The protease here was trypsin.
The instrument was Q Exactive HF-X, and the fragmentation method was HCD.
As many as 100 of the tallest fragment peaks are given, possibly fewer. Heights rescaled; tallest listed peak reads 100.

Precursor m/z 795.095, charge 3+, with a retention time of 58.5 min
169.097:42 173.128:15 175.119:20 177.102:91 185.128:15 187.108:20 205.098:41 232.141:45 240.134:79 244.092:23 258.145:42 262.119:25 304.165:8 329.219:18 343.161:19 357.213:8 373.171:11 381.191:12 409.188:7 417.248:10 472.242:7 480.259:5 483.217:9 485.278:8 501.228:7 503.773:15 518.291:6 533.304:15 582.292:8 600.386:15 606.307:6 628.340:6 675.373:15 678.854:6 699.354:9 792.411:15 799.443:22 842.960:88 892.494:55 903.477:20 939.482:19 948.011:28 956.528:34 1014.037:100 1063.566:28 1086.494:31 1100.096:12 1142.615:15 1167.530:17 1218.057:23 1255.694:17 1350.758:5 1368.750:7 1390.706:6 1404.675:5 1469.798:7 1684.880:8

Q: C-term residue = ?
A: Lysine (K).

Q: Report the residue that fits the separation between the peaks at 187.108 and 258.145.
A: The spacing comes out at 71.037. That corresponds to alanine (A), residue mass 71.037.

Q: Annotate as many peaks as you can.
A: b_2-H2O at 169.097; b_2 at 187.108; b_3-H2O at 240.134; int(DQ) at 244.092; b_3 at 258.145; a_4 at 329.219; int(VDQ) at 343.161; b_4 at 357.213; int(SAVD) at 373.171; y_4 at 417.248; b_5 at 472.242; b_6-H2O at 582.292; y_11^2 at 628.340; b_7 at 699.354; y_14^2 at 799.443; y_15^2 at 842.960; y_16^2 at 892.494; y_17-NH3^2 at 948.011; y_17^2 at 956.528; y_18^2 at 1014.037; y_19^2 at 1063.566; y_21^2 at 1142.615; y_11 at 1255.694; y_12-H2O at 1350.758; y_12 at 1368.750; y_13 at 1469.798; y_15 at 1684.880

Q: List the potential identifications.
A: VSAVDQVSQTISLTRPFHNGVK
Confidence in the match: confident
Also possible: -

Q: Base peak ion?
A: The m/z 1014.037 peak is y_18^2, meaning the last 18 residues (DQVSQTISLTRPFHNGVK), charge 2+.